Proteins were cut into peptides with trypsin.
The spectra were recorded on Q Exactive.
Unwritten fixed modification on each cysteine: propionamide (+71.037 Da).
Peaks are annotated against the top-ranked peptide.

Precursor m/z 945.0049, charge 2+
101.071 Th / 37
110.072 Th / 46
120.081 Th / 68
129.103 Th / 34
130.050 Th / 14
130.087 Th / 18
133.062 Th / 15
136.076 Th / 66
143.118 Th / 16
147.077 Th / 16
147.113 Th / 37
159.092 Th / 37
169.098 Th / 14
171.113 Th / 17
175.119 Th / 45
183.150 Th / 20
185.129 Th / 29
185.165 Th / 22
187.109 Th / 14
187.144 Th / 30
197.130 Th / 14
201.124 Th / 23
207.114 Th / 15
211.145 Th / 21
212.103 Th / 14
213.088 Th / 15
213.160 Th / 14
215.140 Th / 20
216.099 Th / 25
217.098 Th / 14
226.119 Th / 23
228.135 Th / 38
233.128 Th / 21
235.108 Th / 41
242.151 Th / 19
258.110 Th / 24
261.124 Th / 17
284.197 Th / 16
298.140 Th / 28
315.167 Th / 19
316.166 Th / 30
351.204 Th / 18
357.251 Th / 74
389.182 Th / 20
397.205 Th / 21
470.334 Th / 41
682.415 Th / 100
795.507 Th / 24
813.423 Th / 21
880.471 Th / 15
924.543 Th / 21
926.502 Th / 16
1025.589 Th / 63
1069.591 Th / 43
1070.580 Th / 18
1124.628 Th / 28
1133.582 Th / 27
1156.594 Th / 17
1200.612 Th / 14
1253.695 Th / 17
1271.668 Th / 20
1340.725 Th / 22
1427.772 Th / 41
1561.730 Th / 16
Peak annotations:
147.113 y1 +K
357.251 y3 +PL
470.334 y4 +L
682.415 y6 +PD
795.507 y7 +L
924.543 y8 +E
1025.589 y9 +T
1253.695 y11 +EV
1340.725 y12 +S
1427.772 y13 +S
235.108 b2 +FS
129.103 y1-H2O
130.087 y1-NH3
217.098 b2-H2O
316.166 b3-H2O
207.114 a2
315.167 internal SVQ
101.071 immonium Q
120.081 immonium F
Top candidate: FSVQSSEVTELPDLPLK, 99%
Mods: none
Chemical formula: C85H137N19O29
Error: +6.5 ppm
Share of listed intensity explained: 41%
Backbone bonds with an ion: 11 of 16
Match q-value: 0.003
Specificity: one end was not made by the enzyme